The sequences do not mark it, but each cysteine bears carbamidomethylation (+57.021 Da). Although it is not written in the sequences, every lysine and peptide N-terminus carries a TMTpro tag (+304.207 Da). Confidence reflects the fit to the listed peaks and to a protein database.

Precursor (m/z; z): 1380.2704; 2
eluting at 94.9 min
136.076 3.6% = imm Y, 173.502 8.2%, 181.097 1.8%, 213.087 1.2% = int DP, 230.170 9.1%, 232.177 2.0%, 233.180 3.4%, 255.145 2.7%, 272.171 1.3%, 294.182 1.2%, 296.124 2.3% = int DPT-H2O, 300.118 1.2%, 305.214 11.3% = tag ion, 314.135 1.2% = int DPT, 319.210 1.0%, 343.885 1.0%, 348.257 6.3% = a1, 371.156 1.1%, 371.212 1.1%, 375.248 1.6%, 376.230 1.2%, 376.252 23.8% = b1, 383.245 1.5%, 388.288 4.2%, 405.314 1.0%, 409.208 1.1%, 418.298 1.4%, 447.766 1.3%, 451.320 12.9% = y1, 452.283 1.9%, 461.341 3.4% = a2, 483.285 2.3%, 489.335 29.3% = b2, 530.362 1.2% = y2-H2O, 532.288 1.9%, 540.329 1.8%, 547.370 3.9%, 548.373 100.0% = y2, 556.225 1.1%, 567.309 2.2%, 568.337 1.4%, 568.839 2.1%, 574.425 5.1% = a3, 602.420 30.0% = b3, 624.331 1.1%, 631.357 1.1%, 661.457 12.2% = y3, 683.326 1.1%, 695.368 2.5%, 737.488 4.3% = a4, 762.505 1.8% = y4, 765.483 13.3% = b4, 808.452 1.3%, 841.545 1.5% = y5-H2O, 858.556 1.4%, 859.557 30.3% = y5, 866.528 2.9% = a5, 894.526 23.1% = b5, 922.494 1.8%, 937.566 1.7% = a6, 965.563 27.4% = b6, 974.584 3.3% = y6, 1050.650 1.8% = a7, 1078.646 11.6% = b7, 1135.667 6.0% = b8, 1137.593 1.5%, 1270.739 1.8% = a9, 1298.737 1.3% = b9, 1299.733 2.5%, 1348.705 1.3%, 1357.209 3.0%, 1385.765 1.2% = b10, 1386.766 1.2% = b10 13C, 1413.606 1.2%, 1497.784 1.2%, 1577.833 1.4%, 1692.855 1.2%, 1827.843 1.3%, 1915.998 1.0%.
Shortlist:
- ALLYEAIGYSETAVDPTLPK (99%)
Mass error: -1.0 ppm
Intensity explained: 80%
Bonds covered: 16 of 19
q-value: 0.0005
Measured neutral mass: 2758.526 Da

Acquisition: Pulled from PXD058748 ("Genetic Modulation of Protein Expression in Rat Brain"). The sample analysed here came from Rattus norvegicus. Experimental condition: material: whole brain. Digestion: trypsin. Fragmentation was carried out by HCD, with Orbitrap Fusion as the instrument.